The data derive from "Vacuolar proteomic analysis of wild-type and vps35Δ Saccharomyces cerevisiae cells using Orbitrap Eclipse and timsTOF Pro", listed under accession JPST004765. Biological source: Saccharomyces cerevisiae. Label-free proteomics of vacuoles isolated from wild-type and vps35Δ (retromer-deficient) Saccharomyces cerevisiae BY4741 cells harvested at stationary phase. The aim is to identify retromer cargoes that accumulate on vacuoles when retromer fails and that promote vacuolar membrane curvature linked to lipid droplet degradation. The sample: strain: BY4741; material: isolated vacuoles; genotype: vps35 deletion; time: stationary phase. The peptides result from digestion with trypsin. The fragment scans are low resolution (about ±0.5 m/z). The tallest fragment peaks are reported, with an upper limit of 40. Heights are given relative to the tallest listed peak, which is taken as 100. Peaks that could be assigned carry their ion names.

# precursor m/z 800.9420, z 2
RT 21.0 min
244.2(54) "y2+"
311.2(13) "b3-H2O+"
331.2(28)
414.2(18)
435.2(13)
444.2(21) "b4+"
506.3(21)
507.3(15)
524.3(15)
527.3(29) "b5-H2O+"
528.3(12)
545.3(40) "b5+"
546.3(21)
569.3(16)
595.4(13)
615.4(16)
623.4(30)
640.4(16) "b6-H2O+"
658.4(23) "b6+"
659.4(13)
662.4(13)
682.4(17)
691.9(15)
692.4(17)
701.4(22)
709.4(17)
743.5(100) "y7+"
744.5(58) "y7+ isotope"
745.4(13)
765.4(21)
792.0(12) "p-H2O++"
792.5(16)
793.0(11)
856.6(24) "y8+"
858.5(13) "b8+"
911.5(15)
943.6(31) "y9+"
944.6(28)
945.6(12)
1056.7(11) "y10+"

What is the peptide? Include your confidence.
#1 ISQDTLSIGDLTIPK [99%]

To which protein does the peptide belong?
Saccharopepsin (PEP4, P07267), residues 161 to 175.

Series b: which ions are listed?
b4, b5, b6 and b8.

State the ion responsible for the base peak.
The ion y7+ accounts for m/z 743.5: the last 7 residues (GDLTIPK), charge 1+.

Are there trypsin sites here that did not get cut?
No missed cleavages.